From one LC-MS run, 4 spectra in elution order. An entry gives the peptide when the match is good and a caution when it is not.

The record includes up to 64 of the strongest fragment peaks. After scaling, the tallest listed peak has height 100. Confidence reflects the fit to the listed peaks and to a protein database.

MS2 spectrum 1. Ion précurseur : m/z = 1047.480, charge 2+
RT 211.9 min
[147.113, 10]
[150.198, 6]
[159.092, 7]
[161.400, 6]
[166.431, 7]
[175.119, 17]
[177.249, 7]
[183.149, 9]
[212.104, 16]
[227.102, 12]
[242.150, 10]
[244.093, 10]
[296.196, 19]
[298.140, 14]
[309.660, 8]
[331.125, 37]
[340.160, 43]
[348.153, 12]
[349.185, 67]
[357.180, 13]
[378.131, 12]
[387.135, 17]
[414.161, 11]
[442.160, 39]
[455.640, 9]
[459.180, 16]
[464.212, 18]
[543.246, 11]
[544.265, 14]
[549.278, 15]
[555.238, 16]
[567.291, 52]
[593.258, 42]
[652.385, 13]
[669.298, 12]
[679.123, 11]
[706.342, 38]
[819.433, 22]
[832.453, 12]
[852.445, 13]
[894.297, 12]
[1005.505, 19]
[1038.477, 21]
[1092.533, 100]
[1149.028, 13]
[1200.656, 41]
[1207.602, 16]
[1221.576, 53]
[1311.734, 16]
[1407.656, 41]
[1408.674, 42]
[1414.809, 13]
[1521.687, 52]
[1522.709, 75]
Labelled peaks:
| m/z | ion |
|---|---|
| 1092.53 | y(9) |
| 349.19 | y(3) |
| 1221.58 | y(10) |
| 1521.69 | y(12) |
| 593.26 | y(5) |
| 1407.66 | y(11) |
| 442.16 | b(4)-17 |
| 706.34 | y(6) |
| 331.13 | b(3) |
| 819.43 | y(7) |
| 1038.48 | parent-17(2+) |
| 1005.51 | y(8) |
| 464.21 | y(4) |
| 175.12 | y(1) |
| 555.24 | b(5)-17 |
| 459.18 | b(4) |
| 357.18 | internal DQI |
| 244.09 | internal DQ |
| 242.15 | internal QI |
| 159.09 | W immonium |
Hits:
1. QSDQINWESWLLEDSSR isolated at M+1	0.70
2. QSDQIN(+0.98)WESWLLEDSSR	0.15
Protein match: Nuclear pore complex protein Nup214 (NUP214, P35658)
Measured neutral mass: 2092.945 Da (M+1 peak)

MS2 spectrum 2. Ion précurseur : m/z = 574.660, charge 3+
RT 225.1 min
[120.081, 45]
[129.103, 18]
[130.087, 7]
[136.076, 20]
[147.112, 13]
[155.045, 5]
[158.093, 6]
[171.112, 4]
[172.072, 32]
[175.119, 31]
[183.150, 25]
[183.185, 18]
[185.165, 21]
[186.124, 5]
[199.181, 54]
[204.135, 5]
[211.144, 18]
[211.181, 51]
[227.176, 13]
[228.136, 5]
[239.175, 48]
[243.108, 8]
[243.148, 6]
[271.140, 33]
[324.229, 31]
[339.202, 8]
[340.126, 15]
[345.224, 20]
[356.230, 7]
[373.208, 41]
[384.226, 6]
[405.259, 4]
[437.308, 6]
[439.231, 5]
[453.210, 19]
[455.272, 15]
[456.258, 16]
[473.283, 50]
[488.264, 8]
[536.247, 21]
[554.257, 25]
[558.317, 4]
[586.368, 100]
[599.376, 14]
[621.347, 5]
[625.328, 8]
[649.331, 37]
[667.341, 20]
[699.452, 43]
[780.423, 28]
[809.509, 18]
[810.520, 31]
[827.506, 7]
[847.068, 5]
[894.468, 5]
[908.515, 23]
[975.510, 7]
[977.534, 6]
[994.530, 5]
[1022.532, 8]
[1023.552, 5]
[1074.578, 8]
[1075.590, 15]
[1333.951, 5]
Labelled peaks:
| m/z | ion |
|---|---|
| 586.37 | y(5) |
| 473.28 | y(4) |
| 699.45 | y(6) |
| 649.33 | b(6)-18 |
| 175.12 | y(1) |
| 780.42 | b(7) |
| 554.26 | b(5) |
| 536.25 | b(5)-18 |
| 345.22 | y(3) |
| 667.34 | b(6) |
| 453.21 | b(4) |
| 456.26 | y(4)-17 |
| 340.13 | b(3) |
| 455.27 | y(4)-18 |
| 1022.53 | b(9) |
| 827.51 | y(7) |
| 158.09 | y(1)-17 |
| 894.47 | b(8) |
| 439.23 | internal SHLT |
| 994.53 | a(9) |
Hits:
1. DSHLTLLNQLLQGLR isolated at M+1	0.90
Molecular formula: C75H129N23O23
Protein match: Large ribosomal subunit protein bL17m (MRPL17, Q9NRX2)
Measured neutral mass: 1720.958 Da (M+1 peak)

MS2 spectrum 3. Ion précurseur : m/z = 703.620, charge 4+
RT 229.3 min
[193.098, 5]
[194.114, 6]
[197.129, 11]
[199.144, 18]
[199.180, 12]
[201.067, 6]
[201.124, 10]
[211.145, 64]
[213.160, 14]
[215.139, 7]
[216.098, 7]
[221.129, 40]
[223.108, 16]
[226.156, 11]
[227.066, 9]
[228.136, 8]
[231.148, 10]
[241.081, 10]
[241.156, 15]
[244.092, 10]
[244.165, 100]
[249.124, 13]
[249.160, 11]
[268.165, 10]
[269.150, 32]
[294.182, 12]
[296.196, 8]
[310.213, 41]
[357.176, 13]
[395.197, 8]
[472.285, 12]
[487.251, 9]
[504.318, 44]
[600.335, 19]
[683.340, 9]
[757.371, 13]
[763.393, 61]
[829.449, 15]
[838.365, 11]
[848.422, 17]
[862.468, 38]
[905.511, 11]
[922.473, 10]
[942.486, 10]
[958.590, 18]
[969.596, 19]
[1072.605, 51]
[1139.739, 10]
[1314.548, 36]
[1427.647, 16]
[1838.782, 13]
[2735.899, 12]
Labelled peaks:
| m/z | ion |
|---|---|
| 244.17 | y(2) |
| 763.39 | y(6) |
| 1072.61 | y(9) |
| 310.21 | internal PLV |
| 862.47 | y(7) |
| 600.34 | y(5) |
| 199.14 | b(2) |
| 357.18 | internal LNE |
| 226.16 | y(2)-18 |
| 268.17 | b(3)-18 |
| 487.25 | y(4) |
Hits:
1. VVSMDENFHPLNELIPLVYIQDPK isolated at M+1	0.85
2. none of these	0.15
Molecular formula: C129H200N30O38S
Protein match: Alpha-2-macroglobulin (A2M, P01023)
Measured neutral mass: 2810.451 Da (M+1 peak)

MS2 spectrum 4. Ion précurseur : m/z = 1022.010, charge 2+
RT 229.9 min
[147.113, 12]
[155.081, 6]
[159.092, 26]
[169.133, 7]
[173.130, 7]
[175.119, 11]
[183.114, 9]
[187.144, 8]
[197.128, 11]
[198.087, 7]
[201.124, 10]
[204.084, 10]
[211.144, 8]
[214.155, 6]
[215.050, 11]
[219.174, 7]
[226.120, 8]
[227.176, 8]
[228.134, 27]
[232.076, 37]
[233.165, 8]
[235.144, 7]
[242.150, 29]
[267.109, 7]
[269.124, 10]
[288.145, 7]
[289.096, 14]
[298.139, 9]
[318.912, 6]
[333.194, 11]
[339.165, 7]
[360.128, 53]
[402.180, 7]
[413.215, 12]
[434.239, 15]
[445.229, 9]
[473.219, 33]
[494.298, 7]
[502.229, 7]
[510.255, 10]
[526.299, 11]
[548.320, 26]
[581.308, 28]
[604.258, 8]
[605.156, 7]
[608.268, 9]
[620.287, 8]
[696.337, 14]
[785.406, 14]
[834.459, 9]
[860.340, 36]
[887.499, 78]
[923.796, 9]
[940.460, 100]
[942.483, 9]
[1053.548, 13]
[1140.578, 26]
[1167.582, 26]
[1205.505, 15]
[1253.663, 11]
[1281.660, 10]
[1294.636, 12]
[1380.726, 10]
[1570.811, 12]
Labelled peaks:
| m/z | ion |
|---|---|
| 940.46 | y(7) |
| 232.08 | b(2) |
| 473.22 | b(4) |
| 581.31 | y(4) |
| 159.09 | W immonium |
| 1167.58 | y(9) |
| 434.24 | y(3) |
| 696.34 | y(5) |
| 1053.55 | y(8) |
| 147.11 | y(1) |
| 1570.81 | y(12) |
| 333.19 | y(2) |
| 204.08 | a(2) |
| 608.27 | internal PFDFT |
| 620.29 | b(5) |
| 402.18 | internal C(+57.02)QI |
Hits:
1. AC(+57.02)QIFVR(+0.98)NLPFDFTWK	0.70
2. AC(+57.02)QIFVRN(+0.98)LPFDFTWK	0.30
The peaks do not settle the modification site.
Protein match: Heterogeneous nuclear ribonucleoprotein M (HNRNPM, P52272)
Measured neutral mass: 2042.005 Da

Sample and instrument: In terms of species, the sample is from Homo sapiens. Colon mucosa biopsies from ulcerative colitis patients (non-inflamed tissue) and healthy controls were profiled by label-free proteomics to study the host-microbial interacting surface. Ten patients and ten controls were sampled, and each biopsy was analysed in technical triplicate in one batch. Conditions of this sample: material: colon mucosa biopsy (sigmoid); clinical group: healthy control; method: nanoLC C18, Q Exactive Plus, positive DDA, label-free. Proteins were proteolysed with trypsin. For these spectra the fragmentation method was HCD.